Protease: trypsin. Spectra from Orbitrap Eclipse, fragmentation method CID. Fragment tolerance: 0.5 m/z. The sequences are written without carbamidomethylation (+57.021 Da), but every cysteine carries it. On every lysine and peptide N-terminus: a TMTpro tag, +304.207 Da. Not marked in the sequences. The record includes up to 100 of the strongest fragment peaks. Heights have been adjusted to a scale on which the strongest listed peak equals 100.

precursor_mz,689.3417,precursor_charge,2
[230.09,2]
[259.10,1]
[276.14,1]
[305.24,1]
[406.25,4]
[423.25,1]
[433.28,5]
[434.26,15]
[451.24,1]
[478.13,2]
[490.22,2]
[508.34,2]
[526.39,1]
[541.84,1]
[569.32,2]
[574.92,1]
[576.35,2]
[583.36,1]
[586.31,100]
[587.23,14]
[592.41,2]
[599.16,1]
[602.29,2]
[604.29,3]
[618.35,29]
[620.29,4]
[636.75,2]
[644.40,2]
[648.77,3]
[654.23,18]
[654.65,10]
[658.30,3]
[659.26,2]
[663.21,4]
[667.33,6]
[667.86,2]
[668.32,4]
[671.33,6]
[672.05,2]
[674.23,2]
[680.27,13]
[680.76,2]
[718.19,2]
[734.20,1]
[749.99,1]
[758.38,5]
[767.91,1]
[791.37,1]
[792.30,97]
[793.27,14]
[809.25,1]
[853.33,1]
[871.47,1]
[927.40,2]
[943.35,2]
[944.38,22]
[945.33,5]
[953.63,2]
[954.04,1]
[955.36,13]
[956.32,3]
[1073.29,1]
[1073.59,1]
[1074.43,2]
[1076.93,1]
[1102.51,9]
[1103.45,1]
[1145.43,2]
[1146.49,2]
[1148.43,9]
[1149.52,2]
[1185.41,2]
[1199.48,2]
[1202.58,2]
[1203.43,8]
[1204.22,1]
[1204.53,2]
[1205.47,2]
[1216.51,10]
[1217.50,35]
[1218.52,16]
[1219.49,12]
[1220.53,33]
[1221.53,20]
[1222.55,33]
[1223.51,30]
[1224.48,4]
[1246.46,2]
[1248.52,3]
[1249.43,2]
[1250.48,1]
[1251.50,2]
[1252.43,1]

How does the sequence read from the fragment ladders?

The neutral mass is 1376.669 Da for the 2+ precursor at m/z 689.3417.

y series, C-terminal residue first, counted from water plus a proton (19.018):
y(n) 586.31: +567.29 = an unread stretch
y(n) 758.38: +172.07 = a gap that may be A + T, or D + G (this step gives no order)
y(n) 944.38: +186.00 = W
Between the last y ion and the whole peptide (MH+): 433.30 = E with the terminal +304.21

b series, read from the N-terminus, beginning at a proton (1.007):
b1 434.26: +433.25 = E with the terminal +304.21
b2 620.29: +186.03 = W
b4 792.30: +172.01 = a gap that may be A + T, or D + G (this step gives no order)
b5 955.36: +163.06 = Y
b6 1102.51: +147.15 = F
b7 1203.43: +100.92 = T
From the final b ion to the full peptide (MH+, water subtracted): 156.24 = R

That gives EW{172.01}YFTR; these steps do not settle the rest.

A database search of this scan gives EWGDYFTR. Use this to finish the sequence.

GD weighs 172.048, for the gap of 172.01.
Calculated mass 1376.669 Da; observed 1376.669 Da.

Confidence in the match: 99%
Annotated peaks: b1 = 434.26 | y4 = 586.31 | y4+i = 587.23 | b2-H2O = 602.29 | b2 = 620.29 | parent-H2O²⁺ = 680.27 | y6 = 758.38 | b4 = 792.30 | b4+i = 793.27 | y7 = 944.38 | y7+i = 945.33 | b5 = 955.36 | b5+i = 956.32 | b6 = 1102.51 | b6+i = 1103.45 | b7 = 1203.43